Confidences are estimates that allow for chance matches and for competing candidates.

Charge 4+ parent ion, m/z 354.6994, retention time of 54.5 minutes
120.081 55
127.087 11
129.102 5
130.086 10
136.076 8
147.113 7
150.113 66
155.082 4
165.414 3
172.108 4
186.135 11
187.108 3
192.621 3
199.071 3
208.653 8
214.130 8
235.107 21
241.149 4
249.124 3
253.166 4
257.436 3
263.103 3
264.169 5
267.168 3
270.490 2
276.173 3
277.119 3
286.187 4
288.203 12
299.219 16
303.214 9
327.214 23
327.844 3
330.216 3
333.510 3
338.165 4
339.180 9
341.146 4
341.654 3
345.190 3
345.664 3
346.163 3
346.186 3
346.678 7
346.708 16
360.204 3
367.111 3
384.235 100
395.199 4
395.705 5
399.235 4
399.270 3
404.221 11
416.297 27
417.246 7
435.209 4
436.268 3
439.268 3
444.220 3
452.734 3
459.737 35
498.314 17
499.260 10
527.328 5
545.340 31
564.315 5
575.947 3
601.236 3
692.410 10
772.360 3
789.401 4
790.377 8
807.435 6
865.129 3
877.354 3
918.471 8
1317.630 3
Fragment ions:
147.113  y1
303.214  y2
416.297  y3
208.653  y3(2+)
545.340  y4
692.410  y5
346.708  y5(2+)
807.435  y6
404.221  y6(2+)
214.130  b1
327.214  b2
384.235  b3
192.621  b3(2+)
241.149  b4(2+)
129.102  y1-18
130.086  y1-17
286.187  y2-17
399.270  y3-17
527.328  y4-18
264.169  y4-18(2+)
395.705  y6-17(2+)
918.471  y7-17
459.737  y7-17(2+)
186.135  a1
299.219  a2
127.087  internal-GP-28
155.082  internal-GP
235.107  internal-DF-28
249.124  internal-FE-28
263.103  internal-DF
277.119  internal-FE
341.146  internal-PQD
399.235  internal-ELR
120.081  immonium F
First choice: [Carbamidomethyl]-RLGPQDFELRK
Assignment confidence: 0.85
Formula: C62H102N20O18
Calculated mass: 1414.7681 Da
Precursor error: +0.3 ppm
From protein: Ribosomal protein S6 kinase (LOC113504422, A0A7E5WP50)
Species: Trichoplusia ni
Measured neutral mass: 1414.768 Da
Order taken from the database: none

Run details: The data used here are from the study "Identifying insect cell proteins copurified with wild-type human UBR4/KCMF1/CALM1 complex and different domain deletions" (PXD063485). Sample organism: Trichoplusia ni. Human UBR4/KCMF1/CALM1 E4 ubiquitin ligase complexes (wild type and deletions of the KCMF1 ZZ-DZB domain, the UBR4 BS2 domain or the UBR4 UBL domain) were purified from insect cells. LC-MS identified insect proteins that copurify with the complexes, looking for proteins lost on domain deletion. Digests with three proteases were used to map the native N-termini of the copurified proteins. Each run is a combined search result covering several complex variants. Conditions of this sample: strain: High Five cells; material: purified recombinant human UBR4/KCMF1/CALM1 complex with copurified insect proteins; extract: HisTrap affinity and size-exclusion purification. Digestion enzyme: trypsin. Which instrument and fragmentation? Orbitrap Exploris 480 and HCD.